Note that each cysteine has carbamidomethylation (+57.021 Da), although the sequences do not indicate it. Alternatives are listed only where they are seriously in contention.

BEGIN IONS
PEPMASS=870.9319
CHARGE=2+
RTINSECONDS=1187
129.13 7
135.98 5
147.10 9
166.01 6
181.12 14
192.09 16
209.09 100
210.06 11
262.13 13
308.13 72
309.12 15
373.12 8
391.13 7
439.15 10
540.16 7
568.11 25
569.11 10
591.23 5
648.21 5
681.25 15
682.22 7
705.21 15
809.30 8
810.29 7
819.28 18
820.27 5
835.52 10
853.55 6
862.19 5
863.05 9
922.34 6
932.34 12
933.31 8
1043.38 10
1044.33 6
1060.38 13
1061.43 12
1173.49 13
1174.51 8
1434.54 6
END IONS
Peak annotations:
147.10 → y1 +K
262.13 → y2 +D
391.13 → y3 +E
591.23 → y5 +SI
648.21 → y6 +G
705.21 → y7 +G
819.28 → y8 +N
932.34 → y9 +L
1060.38 → y10 +Q
1173.49 → y11 +I
835.52 → y15^2+
209.09 → b2 +AH
308.13 → b3 +V
439.15 → b4 +M
568.11 → b5 +E
681.25 → b6 +I
809.30 → b7 +Q
922.34 → b8 +L
129.13 → y1-H2O
373.12 → y3-H2O
1043.38 → y10-NH3
181.12 → a2
540.16 → a5
569.11 → b5 iso1
682.22 → b6 iso1
820.27 → y8 iso1
933.31 → y9 iso1
1044.33 → y10-NH3 iso1
1174.51 → y11 iso1
Putative IDs:
  AHVMEIQLNGGSIEDK (prob. 0.99)
Modified residues: none; Calculated monoisotopic mass: 1739.8512 Da; Intensity explained: 82%; Bonds covered: 14 of 15; Residues whose order the peaks leave open: S12-I13

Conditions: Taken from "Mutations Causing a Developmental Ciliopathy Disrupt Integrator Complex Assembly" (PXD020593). Organisms in this study: Drosophila melanogaster and Homo sapiens. Conditions of this sample: strain: S2. Proteins were cut into peptides with trypsin. Tandem mass spectra were obtained on Orbitrap Fusion. Fragments were measured at unit resolution, so match them within 0.5 m/z.